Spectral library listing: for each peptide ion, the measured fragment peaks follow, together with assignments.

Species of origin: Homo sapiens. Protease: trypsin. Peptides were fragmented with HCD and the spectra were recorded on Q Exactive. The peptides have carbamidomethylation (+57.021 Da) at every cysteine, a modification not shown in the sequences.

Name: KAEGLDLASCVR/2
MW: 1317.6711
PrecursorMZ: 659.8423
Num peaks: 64
101.071 20
101.107 12 a1
102.055 13 immonium E
110.071 65
112.087 8 immonium R-NH3
115.086 7
120.081 18
129.102 100
136.075 10
137.103 7
137.116 17
141.102 8
147.112 9
155.116 11
158.092 22 y1-NH3
173.128 16
175.118 82 y1
180.102 10
182.128 9 b2-H2O
183.113 12 b2-NH3
185.091 21
185.127 11
185.164 20
200.139 14 b2
201.123 25
213.159 8
240.134 8
244.092 9
256.164 8
257.164 8
271.174 9
284.160 16
300.152 8 internal-EGL
311.169 13 b3-H2O
314.206 14
329.178 11 b3
353.181 15
354.183 19
358.208 17
359.211 20
371.192 10 internal-AEGL
372.195 13
436.263 11
467.266 7
517.278 8
521.248 15 y4
592.284 23 y5
617.362 10
641.376 17
648.341 17
705.366 41 y6
746.408 7
817.438 21
820.393 36 y7
825.458 18
868.491 7
896.490 21
928.470 9
933.483 8 y8
945.497 18
990.499 37 y9
1101.530 9 y10-H2O
1119.542 35 y10
1190.576 39 y11
Confidence: 99%

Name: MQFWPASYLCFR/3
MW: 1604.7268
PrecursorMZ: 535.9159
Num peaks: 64
101.071 5 immonium Q
104.053 52 immonium M
112.087 4 immonium R-NH3
119.049 6
120.081 24 immonium F
130.065 14
131.118 4
133.043 7 immonium C(cam)
136.075 100 immonium Y
141.102 8 internal-PA-CO
149.074 18
158.092 9 y1-NH3
159.091 21 immonium W
167.055 10
169.097 10 internal-PA
170.060 4
175.086 12
175.118 28 y1
187.086 8
223.107 32 internal-SY-CO
231.113 4
238.118 10
239.094 5
243.079 10 b2-NH3
248.139 5 internal-QF-CO
249.160 8
251.102 11 internal-SY
256.124 6
260.105 69 b2
274.120 7 internal-LC
276.134 6 internal-QF
280.111 13 internal-CF-CO
283.132 12
297.129 6
299.061 44
305.160 12 y2-NH3
306.159 13 internal-FW-CO
308.105 5 internal-CF
322.186 16 y2
331.658 33
334.153 13 internal-FW
344.976 4
355.174 4 internal-WPA
357.158 4
359.028 6
407.173 68 b3
415.035 12
447.177 4
462.212 5 internal-QFW
465.190 17 y3-NH3
482.216 71 y3
498.240 6 y8-H2O 2+
565.257 17 a4
578.276 6 y4-NH3
593.252 25 b4
595.301 75 y4
690.301 4 b5
758.362 32 y5
827.384 5 y6-H2O
845.394 66 y6
898.419 6 y7-H2O
916.430 14 y7
995.474 11 y8-H2O
1013.487 10 y8
Confidence: 99%

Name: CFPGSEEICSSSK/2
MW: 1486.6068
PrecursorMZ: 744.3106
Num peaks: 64
101.071 3
102.055 3 immonium E
110.071 11
120.081 21 immonium F
127.086 5 internal-PG-CO
129.102 31 y1-H2O
130.086 7 y1-NH3
133.043 15 a1
136.076 3
137.116 10
143.118 3
144.080 2
147.112 6 y1
155.081 10 internal-PG
155.128 4
157.096 4
159.076 3
161.037 6
167.092 3
172.075 3
173.128 3
185.091 4
185.127 1
186.087 3
189.101 13
195.076 2
199.181 3
201.123 3
212.102 3
215.138 4 internal-EI-CO
217.097 6
224.102 3 internal-PGS-H2O
234.144 4 y2
235.088 8
240.133 7
242.112 6 internal-PGS
243.134 4 internal-EI
252.178 3
257.122 3
258.143 5
262.099 2
263.084 13
280.111 100 a2
308.105 10 b2
321.176 5 y3
353.145 3
371.156 5 internal-PGSE
408.207 6 y4
482.184 3
500.198 7 internal-PGSEE
568.238 17 y5
581.751 5 y11-H2O 2+
589.584 3
590.760 24 y11 2+
613.284 6 internal-PGSEEI
632.057 2
681.320 10 y6
810.362 8 y7
939.403 2 y8
940.416 3
1026.433 7 y9
1083.453 14 y10
1162.481 3
1180.510 34 y11
Confidence: 99%

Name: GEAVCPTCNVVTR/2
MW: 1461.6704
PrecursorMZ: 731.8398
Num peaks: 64
102.055 5 immonium E
110.072 12
117.102 5
120.081 4
129.066 4
129.102 9
133.043 18 immonium C(cam)
136.076 16
137.103 4
137.116 9
141.066 7
143.118 16 internal-AV-CO
155.126 6
157.097 4
159.076 12 a2
166.061 4
171.112 7 internal-AV
175.118 12 y1
187.071 63 b2
196.144 9
197.128 8
213.086 4
214.155 14
215.137 2
218.058 5
224.138 7
242.149 7
258.108 69 b3
260.107 6 internal-VC
276.165 7 y2
284.102 4
301.128 24
327.128 2
329.181 15 a4
347.101 13
357.175 14 b4
375.235 9 y3
400.197 9
418.136 12
471.221 6
473.739 16 y8 2+
474.302 6 y4
489.218 5
498.276 6
544.747 7 y9-H2O 2+
553.755 17 y9 2+
572.248 4 internal-PTCNV
692.349 6
699.398 4
724.350 5
748.375 11 y6
797.387 15
849.417 8 y7
861.383 9
896.453 6
929.447 4 y8-NH3
946.475 100 y8
960.451 6
997.503 10
1061.497 6
1106.504 55 y9
1109.494 4
1160.570 10
1224.556 6
Confidence: 99%